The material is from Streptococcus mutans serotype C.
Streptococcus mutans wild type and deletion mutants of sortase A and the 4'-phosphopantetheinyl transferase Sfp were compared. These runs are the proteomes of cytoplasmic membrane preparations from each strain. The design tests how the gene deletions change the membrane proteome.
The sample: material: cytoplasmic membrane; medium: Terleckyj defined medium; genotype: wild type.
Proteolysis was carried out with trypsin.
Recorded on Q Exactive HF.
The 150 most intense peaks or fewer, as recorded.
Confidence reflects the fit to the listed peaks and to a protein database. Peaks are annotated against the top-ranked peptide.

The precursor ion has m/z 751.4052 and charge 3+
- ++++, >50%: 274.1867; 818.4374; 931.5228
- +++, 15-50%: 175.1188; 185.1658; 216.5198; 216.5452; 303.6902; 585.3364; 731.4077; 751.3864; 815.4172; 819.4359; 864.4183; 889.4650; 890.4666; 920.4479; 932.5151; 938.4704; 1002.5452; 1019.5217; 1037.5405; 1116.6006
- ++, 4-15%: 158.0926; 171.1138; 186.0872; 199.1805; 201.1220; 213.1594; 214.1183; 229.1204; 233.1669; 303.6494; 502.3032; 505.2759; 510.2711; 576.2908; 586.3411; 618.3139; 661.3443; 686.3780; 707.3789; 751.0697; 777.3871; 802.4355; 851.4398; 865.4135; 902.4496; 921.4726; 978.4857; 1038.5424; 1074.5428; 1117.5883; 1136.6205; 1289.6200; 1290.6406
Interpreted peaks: 158.0926 -> y1-NH3, 171.1138 -> GL internal, 175.1188 -> y1, 186.0872 -> NA internal, 201.1220 -> LS internal, 214.1183 -> VN internal, 229.1204 -> LD internal, 274.1867 -> y2, 502.3032 -> y4, 510.2711 -> b12-H2O^2, 661.3443 -> b15^2, 707.3789 -> b8, 731.4077 -> y6, 818.4374 -> y7, 819.4359 -> y7 M+1, 851.4398 -> b10, 920.4479 -> b11-H2O, 931.5228 -> y8, 938.4704 -> b11, 1002.5452 -> y9, 1019.5217 -> b12-H2O, 1037.5405 -> b12, 1038.5424 -> b12 M+1, 1116.6006 -> y10, 1136.6205 -> b13
Putative peptide: VSGGLHGVGSSVVNALSTQLDVR
Confidence: 0.99
Mods: none
Explained intensity: 57%
Backbone bonds with an ion: 12 of 22
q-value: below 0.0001
Protein match: DNA gyrase subunit B (gyrB, A0AAX1K3A2)
Protein positions: 120-142
Taxon: Streptococcus mutans
Observed mass: 2251.194 Da
Residues whose order the peaks leave open: V1-V8, G9-S10, T18-Q19, L20-D21